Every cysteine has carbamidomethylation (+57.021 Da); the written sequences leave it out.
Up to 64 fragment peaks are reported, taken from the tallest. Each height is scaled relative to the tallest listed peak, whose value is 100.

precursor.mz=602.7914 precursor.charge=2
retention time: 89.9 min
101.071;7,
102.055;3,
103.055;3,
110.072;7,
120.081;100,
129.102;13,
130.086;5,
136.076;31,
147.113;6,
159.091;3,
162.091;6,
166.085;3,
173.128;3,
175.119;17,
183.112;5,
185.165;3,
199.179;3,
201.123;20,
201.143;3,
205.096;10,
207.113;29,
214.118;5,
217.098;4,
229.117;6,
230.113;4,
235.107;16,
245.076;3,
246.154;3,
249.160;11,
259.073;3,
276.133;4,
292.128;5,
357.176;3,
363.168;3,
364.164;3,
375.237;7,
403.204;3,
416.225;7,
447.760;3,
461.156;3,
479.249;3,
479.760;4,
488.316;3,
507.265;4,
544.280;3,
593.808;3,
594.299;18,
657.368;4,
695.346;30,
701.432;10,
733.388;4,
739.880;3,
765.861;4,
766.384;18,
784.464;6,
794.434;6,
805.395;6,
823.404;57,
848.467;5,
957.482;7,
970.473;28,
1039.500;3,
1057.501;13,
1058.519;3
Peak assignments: {"120.081": "imm(F)", "175.119": "y1", "205.096": "internal FG", "207.113": "a2", "217.098": "b2-H2O", "230.113": "internal GAT", "235.107": "b2", "246.154": "y2", "276.133": "internal FGA", "292.128": "internal SFG", "363.168": "internal SFGA", "364.164": "b3-H2O", "403.204": "y8-H2O^2+", "507.265": "y4", "594.299": "y5", "695.346": "y6", "766.384": "y7", "805.395": "y8-H2O", "823.404": "y8", "970.473": "y9", "1039.500": "y10-H2O", "1057.501": "y10"}
Leading candidate: FSFGATSNFAR
Certainty: 99%
Lower-ranked matches: none
Precursor mass error: +0.8 ppm
Taxon: Mus musculus
Precursor neutral mass: 1203.568 Da
Probable second peptide in the scan: DLQM[Oxidation]VNISLR [z=2] - b2 229.117, b3 357.176, y3 375.237, y4 488.316, y6 701.432, y7 848.467

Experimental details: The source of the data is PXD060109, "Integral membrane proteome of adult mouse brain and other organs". The biological source of the sample is Mus musculus. Enzyme: trypsin.